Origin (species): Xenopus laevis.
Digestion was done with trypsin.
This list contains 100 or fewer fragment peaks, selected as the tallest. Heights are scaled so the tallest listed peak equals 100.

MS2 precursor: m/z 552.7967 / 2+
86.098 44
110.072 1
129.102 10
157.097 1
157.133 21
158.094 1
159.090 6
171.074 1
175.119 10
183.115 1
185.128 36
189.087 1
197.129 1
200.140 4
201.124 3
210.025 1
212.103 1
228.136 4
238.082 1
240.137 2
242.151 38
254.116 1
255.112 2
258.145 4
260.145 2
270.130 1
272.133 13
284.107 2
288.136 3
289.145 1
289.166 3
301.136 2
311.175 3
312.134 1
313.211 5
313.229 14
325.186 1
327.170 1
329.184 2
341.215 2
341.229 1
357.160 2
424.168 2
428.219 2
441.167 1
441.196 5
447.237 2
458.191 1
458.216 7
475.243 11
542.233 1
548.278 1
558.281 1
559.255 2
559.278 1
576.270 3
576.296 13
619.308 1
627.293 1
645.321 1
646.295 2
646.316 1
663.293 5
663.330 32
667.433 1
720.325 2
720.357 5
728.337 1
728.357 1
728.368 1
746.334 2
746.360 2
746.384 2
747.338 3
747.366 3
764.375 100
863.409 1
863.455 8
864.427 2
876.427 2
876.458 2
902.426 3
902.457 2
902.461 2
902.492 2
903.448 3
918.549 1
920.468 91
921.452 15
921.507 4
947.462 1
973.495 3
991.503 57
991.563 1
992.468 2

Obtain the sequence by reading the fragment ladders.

For the precursor at m/z 552.7967 in charge state 2+, the neutral mass is 1103.579 Da.

Reading the y ions from the C-terminus, with water plus a proton (19.018) as the start:
y1 175.119: +156.101 = R
y2 289.166: +114.047 = N
y3 475.243: +186.077 = W
y4 576.296: +101.053 = T
y5 663.330: +87.034 = S
y6 764.375: +101.045 = T
y7 863.455: +99.080 = V
y8 920.468: +57.013 = G
y9 991.503: +71.035 = A
Last y ion to MH+: 113.08 = L/I

b ions in order from the N-terminus, measured from a proton (1.007):
b2 185.128: +184.121 = a gap that may be A + L/I (this step gives no order)
b3 242.151: +57.023 = G
b4 341.215: +99.064 = V

IAGVTSTWNR is the matched peptide, and its calculated mass is 1103.572 Da. These steps cannot tell L from I.

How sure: 0.99
Fragment matches: 175.119 (y1 +R); 289.166 (y2 +N); 475.243 (y3 +W); 576.296 (y4 +T); 663.330 (y5 +S); 764.375 (y6 +T); 863.455 (y7 +V); 920.468 (y8 +G); 991.503 (y9 +A); 185.128 (b2 +IA); 242.151 (b3 +G); 341.215 (b4 +V); 158.094 (y1-17); 272.133 (y2-17); 458.216 (y3-17); 558.281 (y4-18); 559.255 (y4-17); 645.321 (y5-18); 646.295 (y5-17); 746.360 (y6-18); 747.338 (y6-17); 902.457 (y8-18); 903.448 (y8-17); 973.495 (y9-18); 157.133 (a2); 313.229 (a4); 129.102 (int GV-28); 157.097 (int GV); 171.074 (int TS-18); 183.115 (int VT-18); 189.087 (int TS); 201.124 (int VT); 228.136 (int AGV); 240.137 (int GVT-18); 258.145 (int GVT); 260.145 (int TW-28); 270.130 (int TW-18); 288.136 (int TW); 301.136 (int WN); 329.184 (int AGVT); 86.098 (Imm-L/I); 159.090 (Imm-W); 289.145 (int TW+i)